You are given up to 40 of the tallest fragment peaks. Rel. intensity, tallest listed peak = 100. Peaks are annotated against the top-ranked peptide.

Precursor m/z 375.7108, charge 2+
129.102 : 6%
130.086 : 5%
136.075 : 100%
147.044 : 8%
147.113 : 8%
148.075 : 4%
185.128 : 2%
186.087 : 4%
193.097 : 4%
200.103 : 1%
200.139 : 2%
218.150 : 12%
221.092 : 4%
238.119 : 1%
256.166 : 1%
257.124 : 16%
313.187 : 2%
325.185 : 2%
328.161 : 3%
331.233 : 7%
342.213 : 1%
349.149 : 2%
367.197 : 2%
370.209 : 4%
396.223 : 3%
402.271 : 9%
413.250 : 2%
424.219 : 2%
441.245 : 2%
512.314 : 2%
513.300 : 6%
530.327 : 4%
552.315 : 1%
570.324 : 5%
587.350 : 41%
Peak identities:
147.113: y1
218.150: y2
331.233: y3
402.271: y4
530.327: y5
587.350: y6
221.092: b2
349.149: b3
129.102: y1-H2O
130.086: y1-NH3
200.139: y2-H2O
513.300: y5-NH3
570.324: y6-NH3
193.097: a2
367.197: prec-NH3^2+
185.128: int(AL)
186.087: int(GQ)
200.103: int(QA)
256.166: int(ALA)
257.124: int(GQA)
313.187: int(QAL)
370.209: int(GQAL)
136.075: Imm-Y
Best hit: YGQALAK
P(correct): 99%
Modified residues: none | Chemical formula: C34H55N9O10 | Theoretical neutral mass: 749.4072 Da | Mass error: -0.2 ppm | Explained intensity: 89% | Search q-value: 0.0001 | From protein: Transketolase (TKT, P29401) | Protein positions: 321-327 | Neutral mass: 749.407 Da | Cleavage: one end was not made by the enzyme | Stretches of unproven order: none

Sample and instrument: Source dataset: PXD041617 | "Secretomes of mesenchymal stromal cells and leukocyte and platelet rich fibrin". The sample originates from Homo sapiens. Experimental condition: material: L-PRF conditioned medium; extract: conditioned medium, 3 kDa ultrafiltration. The enzyme used for digestion was trypsin. Fragment spectra were generated by HCD and measured on LTQ Orbitrap Elite.